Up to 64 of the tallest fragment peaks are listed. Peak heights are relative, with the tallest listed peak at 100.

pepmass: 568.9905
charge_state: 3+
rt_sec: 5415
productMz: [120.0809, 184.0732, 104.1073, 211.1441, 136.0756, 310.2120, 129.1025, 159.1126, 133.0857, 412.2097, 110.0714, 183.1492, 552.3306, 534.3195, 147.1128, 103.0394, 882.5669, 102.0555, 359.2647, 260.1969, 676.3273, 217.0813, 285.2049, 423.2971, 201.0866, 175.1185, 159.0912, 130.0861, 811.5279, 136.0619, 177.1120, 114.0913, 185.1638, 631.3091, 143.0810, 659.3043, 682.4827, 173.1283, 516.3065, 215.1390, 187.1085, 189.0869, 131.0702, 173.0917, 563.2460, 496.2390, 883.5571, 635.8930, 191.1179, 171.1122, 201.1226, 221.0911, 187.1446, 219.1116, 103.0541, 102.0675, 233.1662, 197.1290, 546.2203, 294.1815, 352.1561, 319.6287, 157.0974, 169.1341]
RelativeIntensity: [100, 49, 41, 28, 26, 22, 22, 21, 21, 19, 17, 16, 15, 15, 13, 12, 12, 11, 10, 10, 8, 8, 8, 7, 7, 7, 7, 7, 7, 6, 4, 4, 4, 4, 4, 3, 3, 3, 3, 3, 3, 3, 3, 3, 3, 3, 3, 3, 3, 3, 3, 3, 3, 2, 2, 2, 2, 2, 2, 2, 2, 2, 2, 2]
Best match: VGYENLFAEIPIVIK (near certain)
Mods: none; Elemental formula: C82H129N17O22; Calculated monoisotopic mass: 1703.9498 Da; Precursor error: -0.1 ppm; Share of listed intensity explained: 43%; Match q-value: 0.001; Precursor neutral mass: 1703.950 Da
Identified fragments:
mz,ion
147.1128,y1
260.1969,y2
359.2647,y3
285.2049,y5²⁺
682.4827,y6
811.5279,y7
882.5669,y8
157.0974,b2
563.2460,b5
676.3273,b6
130.0861,y1-NH3
546.2203,b5-NH3
659.3043,b6-NH3
129.1025,a2
310.2120,PIV internal
423.2971,IPIV internal
102.0555,E immonium
120.0809,F immonium
136.0756,Y immonium

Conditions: The specimen is from Drosophila melanogaster. Enzyme used for proteolysis: trypsin. The instrument was Q Exactive, and the fragmentation method was HCD.